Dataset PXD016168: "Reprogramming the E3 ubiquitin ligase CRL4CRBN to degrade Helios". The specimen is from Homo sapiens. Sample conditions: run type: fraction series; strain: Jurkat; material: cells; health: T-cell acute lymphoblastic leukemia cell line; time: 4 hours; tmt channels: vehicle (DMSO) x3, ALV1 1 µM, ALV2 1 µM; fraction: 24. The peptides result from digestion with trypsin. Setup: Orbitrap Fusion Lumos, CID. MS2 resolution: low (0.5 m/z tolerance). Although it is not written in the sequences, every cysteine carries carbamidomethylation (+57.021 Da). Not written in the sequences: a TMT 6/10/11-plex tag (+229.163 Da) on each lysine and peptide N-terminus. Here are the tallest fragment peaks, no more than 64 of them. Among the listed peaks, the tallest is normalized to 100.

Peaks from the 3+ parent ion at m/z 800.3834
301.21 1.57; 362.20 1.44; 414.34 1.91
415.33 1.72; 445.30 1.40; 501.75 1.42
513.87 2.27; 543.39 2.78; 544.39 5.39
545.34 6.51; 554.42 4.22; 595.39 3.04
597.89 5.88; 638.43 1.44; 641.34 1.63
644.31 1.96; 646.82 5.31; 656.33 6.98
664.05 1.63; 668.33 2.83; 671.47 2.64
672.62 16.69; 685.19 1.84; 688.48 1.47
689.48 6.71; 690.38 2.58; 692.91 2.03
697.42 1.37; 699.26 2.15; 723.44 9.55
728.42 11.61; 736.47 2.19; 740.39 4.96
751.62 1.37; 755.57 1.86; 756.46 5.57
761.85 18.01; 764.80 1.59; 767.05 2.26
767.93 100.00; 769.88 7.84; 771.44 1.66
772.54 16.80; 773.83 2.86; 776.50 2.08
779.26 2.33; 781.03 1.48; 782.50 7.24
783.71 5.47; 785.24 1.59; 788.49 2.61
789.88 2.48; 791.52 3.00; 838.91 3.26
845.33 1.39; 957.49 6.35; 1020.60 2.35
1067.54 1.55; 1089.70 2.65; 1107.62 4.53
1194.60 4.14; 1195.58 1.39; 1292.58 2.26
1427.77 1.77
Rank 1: DLHQPSLSPAS(+79.97)PHSQGFER
Chance of being right: 85%
Next best: DLHQPSLSPASPHS(+79.97)QGFER (5%)
Same sequence; the site is what is uncertain.
PTMs: phosphorylation on S11
Formula: C98[13C]4H157N29[15N]O35P
Calculated monoisotopic mass: 2398.1270 Da
Mass error: +0.6 ppm
Observed mass: 2398.128 Da
Stretches of unproven order: D1-H3, Q4-L7, P9-S11, P12-R19
What each peak is (best match): 513.87 [y9-98^2]; 595.39 [b3]; 597.89 [y11-98^2]; 646.82 [y11^2]; 672.62 [b11-98^2]; 723.44 [b4 or y6]; 761.85 [b12-17^2 or b12-18^2]; 767.93 [prec-98^3]; 957.49 [y8]; 1020.60 [b7]; 1089.70 [b8-18]; 1107.62 [b8]; 1194.60 [y11-98]; 1292.58 [y11]